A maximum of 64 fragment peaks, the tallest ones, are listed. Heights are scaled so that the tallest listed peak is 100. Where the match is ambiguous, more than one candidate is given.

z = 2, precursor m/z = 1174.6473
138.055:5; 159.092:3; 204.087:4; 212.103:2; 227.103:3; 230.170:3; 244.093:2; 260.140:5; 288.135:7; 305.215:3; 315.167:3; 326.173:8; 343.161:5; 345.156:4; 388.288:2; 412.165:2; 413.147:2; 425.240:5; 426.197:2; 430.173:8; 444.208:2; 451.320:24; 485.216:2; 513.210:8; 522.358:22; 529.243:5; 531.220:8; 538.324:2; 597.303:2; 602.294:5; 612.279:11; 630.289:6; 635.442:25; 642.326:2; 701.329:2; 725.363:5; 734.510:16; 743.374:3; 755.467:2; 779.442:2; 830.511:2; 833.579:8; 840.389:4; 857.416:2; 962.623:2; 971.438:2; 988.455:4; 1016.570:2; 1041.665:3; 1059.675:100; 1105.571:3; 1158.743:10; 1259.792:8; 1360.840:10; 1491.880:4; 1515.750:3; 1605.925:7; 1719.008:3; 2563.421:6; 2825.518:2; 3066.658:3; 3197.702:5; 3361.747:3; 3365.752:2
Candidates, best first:
1. TWGADVINMTTVPEVVLAK(+304.21) (confidence 99%)
PTMs: a TMTpro tag on K19 | Molecular formula: C100[13C]7H175N23[15N]2O31S | Theoretical neutral mass: 2347.2782 Da | Error: +0.8 ppm | Intensity explained: 82% | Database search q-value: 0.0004 | Source protein: S-methyl-5'-thioadenosine phosphorylase (Mtap, Q7TP15) | Protein positions: 271-289 | Neutral mass: 2347.280 Da | Stretches of unproven order: T1-W2, A4-D5
Labelled peaks:
mz,ion
159.092,W immonium
227.103,internal PE
244.093,internal GAD
260.140,a2
288.135,b2
305.215,whole tag
326.173,internal VPE
343.161,internal GADV
345.156,b3
425.240,internal VPEV
430.173,internal WGAD
451.320,y1
513.210,b5-H2O
522.358,y2
531.220,b5
538.324,internal PEVVL
602.294,a6
612.279,b6-H2O
630.289,b6
635.442,y3
725.363,b7-H2O
734.510,y4
743.374,b7
833.579,y5
840.389,b8-NH3
857.416,b8
962.623,y6
971.438,b9-NH3
988.455,b9
1041.665,y7-H2O
1059.675,y7
1158.743,y8
1259.792,y9
1360.840,y10
1491.880,y11
1605.925,y12
1719.008,y13

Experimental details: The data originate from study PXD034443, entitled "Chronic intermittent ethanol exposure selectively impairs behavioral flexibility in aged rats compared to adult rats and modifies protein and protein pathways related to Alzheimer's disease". Derived from Rattus norvegicus. Recorded for this sample: material: hippocampus; time: young adult (8 weeks old at start); tmt mix: ethanol gavage and water gavage rats; fraction: 3. Proteins were proteolysed with trypsin. MS used: Q Exactive HF.